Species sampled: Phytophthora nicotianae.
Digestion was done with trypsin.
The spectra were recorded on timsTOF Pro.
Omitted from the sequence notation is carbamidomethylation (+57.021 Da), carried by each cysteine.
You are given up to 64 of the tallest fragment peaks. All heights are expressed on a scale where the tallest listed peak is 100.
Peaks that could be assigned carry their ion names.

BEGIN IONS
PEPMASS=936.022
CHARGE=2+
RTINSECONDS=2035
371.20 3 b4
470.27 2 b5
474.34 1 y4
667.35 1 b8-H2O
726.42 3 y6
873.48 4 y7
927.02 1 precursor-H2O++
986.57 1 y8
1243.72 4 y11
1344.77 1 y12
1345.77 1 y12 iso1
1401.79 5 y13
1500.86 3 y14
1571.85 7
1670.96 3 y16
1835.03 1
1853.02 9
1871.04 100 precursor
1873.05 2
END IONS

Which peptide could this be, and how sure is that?
EAVAVGTGSLIFHDITLK (secure, 99%)